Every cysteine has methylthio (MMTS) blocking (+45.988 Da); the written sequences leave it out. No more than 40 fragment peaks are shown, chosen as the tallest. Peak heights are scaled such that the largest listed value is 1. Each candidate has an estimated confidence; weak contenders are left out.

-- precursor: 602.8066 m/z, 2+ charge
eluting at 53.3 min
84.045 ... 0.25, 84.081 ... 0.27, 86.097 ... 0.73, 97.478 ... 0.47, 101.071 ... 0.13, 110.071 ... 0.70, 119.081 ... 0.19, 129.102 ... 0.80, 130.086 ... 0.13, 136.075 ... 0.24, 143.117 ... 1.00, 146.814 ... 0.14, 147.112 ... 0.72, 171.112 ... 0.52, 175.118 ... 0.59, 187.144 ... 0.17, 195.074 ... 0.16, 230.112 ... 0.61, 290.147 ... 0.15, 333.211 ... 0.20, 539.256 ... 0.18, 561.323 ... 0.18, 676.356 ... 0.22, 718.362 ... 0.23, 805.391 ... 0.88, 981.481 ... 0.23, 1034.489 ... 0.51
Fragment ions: imm(E-18) at 84.045 | imm(K-17) at 84.081 | imm(L/I) at 86.097 | imm(Q) at 101.071 | y1-18 at 129.102 | y1-17 at 130.086 | a2 at 143.117 | y1 at 147.112 | b2 at 171.112 | int(TQ) at 230.112 | y3 at 333.211 | y5 at 561.323 | y7 at 805.391 | y9 at 1034.489
Candidate peptides: {"AVTQEDIDSVK": 0.99}
Elemental formula: C50H85N13O21
Mass error: +0.3 ppm
Share of listed intensity explained: 65%
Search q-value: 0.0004
Source protein: Multisubstrate pseudouridine synthase 7 (PUS7, Q08647)
Residues: 512-522
Taxon: Saccharomyces cerevisiae

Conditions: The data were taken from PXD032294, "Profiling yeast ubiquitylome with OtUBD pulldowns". Source species: Saccharomyces cerevisiae. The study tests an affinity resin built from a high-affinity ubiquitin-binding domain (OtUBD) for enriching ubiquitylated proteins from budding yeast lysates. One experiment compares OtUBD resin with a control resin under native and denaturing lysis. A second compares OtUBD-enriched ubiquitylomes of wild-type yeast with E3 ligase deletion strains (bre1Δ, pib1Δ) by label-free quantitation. Conditions of this sample: material: whole cell lysate, affinity pulldown eluate; medium: YPD; time: mid-exponential phase. The protein sample was treated with trypsin for digestion. What were the spectra measured on? Q Exactive.